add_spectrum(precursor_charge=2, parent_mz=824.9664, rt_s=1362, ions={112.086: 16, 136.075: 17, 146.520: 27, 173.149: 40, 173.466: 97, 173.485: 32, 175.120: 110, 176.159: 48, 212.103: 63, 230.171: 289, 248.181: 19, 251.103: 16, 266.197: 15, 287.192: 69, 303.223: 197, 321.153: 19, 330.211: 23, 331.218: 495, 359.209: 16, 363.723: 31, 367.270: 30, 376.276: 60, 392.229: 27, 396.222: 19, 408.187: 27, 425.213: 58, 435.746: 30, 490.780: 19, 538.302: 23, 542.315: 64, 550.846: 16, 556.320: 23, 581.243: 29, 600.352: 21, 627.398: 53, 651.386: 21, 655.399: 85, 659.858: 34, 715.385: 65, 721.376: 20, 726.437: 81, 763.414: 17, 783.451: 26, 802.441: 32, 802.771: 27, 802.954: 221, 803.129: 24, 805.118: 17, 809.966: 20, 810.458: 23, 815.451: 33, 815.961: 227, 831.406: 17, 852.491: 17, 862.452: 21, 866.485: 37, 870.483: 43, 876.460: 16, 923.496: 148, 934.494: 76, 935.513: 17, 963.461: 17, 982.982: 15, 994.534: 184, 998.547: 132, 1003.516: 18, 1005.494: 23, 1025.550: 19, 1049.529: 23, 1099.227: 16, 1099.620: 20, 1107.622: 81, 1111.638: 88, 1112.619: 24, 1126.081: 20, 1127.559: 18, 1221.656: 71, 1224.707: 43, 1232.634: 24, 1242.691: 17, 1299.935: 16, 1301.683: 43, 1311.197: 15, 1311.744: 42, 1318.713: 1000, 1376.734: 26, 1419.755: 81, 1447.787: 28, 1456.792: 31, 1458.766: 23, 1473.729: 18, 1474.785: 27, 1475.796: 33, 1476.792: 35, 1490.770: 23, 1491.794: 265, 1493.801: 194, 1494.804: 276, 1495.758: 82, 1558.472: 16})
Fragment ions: {"175.120": "y1", "425.213": "y3", "538.302": "y4", "651.386": "y5", "866.485": "y7", "923.496": "y8", "994.534": "y9", "1107.622": "y10", "1221.656": "y11", "1318.713": "y12", "659.858": "y12^2", "331.218": "b1", "542.315": "b3", "655.399": "b4", "726.437": "b5", "783.451": "b6", "870.483": "b7", "998.547": "b8", "1111.638": "b9", "1224.707": "b10", "1311.744": "b11", "1474.785": "b12", "321.153": "y2-NH3", "408.187": "y3-NH3", "1301.683": "y12-NH3", "852.491": "b7-H2O", "1456.792": "b12-H2O", "303.223": "a1", "815.961": "p-H2O^2", "212.103": "PN internal", "251.103": "SY internal", "396.222": "PNLA internal", "112.086": "Imm-R-NH3", "136.075": "Imm-Y", "230.171": "tag ion", "1475.796": "b12 iso1", "1476.792": "b12 iso2"}
Best candidate: [TMT6plex]-TPNLAGSQIISYR (confidence 0.99)
Chemical formula: C70[13C]4H122N19[15N]O22
Calculated monoisotopic mass: 1647.9147 Da
Explained intensity: 59%
Bond coverage: 12 of 12
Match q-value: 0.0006
From protein: Clathrin heavy chain (CHLRE_02g101400v5, A0A2K3E2B8)
Species: Chlamydomonas reinhardtii
Neutral mass: 1647.918 Da
Stretches of unproven order: none

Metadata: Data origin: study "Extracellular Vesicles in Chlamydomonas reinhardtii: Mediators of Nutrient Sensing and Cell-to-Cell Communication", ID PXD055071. Sample from Chlamydomonas reinhardtii. Sample conditions: material: extracellular vesicles from culture medium. Cleaved with trypsin. The spectra come from Orbitrap Fusion, and fragmentation was by HCD.